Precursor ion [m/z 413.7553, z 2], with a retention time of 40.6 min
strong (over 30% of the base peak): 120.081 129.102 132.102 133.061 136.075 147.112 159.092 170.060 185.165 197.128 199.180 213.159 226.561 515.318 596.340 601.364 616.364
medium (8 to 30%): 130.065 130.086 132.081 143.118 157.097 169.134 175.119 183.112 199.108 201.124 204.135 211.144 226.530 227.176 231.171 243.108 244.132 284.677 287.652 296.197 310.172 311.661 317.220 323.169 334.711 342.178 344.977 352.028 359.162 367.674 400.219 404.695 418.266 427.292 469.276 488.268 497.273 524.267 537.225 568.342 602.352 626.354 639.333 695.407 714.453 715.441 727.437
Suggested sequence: VGDKPVVL - firm
PTMs: none
Matched intensity: 31%
Bond coverage: 6 of 7
Protein: Apolipoprotein N-acyltransferase (lnt, A0ABX5QUF1)
Residues: 217-224
Organism: Fervidobacterium changbaicum
Observed mass: 825.496 Da
Fragment matches:
129.102,a2
596.340,b6
132.102,y1
213.159,y2-18
727.437,y7
568.342,a6
695.407,b7
296.197,PVV internal
400.219,b4
497.273,b5
231.171,y2
427.292,y4
469.276,a5
157.097,b2
244.132,a3

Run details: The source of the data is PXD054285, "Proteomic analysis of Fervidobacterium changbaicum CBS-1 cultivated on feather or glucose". Taxon: Fervidobacterium changbaicum. Sample details: strain: CBS-1; genome: CP026721. Digestion was done with trypsin. The instrument used was Orbitrap Exploris 480.